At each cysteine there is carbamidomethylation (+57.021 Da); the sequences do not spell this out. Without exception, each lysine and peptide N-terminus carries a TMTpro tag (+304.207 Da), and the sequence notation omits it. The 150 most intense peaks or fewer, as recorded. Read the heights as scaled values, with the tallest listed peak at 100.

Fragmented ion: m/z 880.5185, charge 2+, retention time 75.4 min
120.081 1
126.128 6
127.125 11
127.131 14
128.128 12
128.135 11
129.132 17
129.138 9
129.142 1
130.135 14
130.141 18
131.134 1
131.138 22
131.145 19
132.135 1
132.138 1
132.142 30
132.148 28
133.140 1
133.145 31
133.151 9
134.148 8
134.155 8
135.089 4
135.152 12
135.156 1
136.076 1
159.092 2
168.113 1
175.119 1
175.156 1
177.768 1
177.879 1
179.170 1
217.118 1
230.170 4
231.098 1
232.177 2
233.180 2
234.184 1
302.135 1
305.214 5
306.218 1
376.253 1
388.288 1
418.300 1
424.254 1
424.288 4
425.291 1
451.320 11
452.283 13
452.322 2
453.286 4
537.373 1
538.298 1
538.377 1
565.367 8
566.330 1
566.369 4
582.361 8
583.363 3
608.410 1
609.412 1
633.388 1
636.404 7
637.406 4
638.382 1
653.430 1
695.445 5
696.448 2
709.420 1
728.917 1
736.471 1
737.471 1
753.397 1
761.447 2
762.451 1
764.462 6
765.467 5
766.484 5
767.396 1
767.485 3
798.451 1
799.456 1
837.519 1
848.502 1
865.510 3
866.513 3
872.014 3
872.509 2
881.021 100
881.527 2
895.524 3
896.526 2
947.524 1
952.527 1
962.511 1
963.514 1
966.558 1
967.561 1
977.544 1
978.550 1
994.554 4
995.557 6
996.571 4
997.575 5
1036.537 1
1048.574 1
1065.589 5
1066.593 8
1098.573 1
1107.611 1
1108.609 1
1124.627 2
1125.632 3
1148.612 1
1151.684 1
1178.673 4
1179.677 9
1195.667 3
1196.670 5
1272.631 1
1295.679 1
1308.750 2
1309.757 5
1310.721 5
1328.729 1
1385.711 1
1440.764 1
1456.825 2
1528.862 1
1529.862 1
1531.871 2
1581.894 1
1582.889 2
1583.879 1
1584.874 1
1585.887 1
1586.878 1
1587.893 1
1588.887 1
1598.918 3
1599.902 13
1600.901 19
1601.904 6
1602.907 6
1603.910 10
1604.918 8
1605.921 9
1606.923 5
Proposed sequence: FLAQTEALMK
Estimated confidence: 99%
Lower-ranked matches: none close
Mods: only the fixed ones; Elemental formula: C68[13C]14H136N14[15N]4O21S; Precursor mass error: +1.4 ppm; Backbone bonds with an ion: 9 of 9; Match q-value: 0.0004; Observed mass: 1759.022 Da; Cleavage: one end was not made by the enzyme; Stretches of unproven order: none
Fragment matches:
Imm-F	120.081
tag reporter	126.128
tag reporter	127.125
tag reporter	127.131
tag reporter	128.128
tag reporter	128.135
tag reporter	129.132
tag reporter	129.138
tag reporter	129.142
tag reporter	130.135
tag reporter	130.141
tag reporter	131.134
tag reporter	131.138
tag reporter	131.145
tag reporter	132.135
tag reporter	132.138
tag reporter	132.142
tag reporter	132.148
tag reporter	133.140
tag reporter	133.145
tag reporter	133.151
tag reporter	134.148
tag reporter	134.155
tag reporter	135.152
tag reporter	135.156
internal-TEA	302.135
cleaved tag	305.214
cleaved tag M+1	306.218
a1+	424.288
a1+ M+1	425.291
y1+	451.320
b1+	452.283
y1+ M+1	452.322
b1+ M+1	453.286
a2+	537.373
b2+	565.367
b2+ M+1	566.369
y2+	582.361
y2+ M+1	583.363
a3+	608.410
b3+	636.404
b3+ M+1	637.406
y3+	695.445
y3+ M+1	696.448
a4+	736.471
b4+	764.462
b4+ M+1	765.467
y4+	766.484
y4+ M+1	767.485
a5+	837.519
b5+	865.510
b5+ M+1	866.513
y5+	895.524
y5+ M+1	896.526
a6+	966.558
a6+ M+1	967.561
b6+	994.554
b7+	1065.589
y7-NH3+	1107.611
y7-NH3+ M+1	1108.609
y7+	1124.627
b8+	1178.673
y8+	1195.667
y9+	1308.750

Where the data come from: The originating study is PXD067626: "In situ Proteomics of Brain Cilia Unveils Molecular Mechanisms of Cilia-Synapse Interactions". The sample is from Mus musculus. Recorded for this sample: extract: streptavidin-enriched biotinylated proteins; fraction: fraction 9. Enzyme used for proteolysis: trypsin. The experiment used HCD for fragmentation.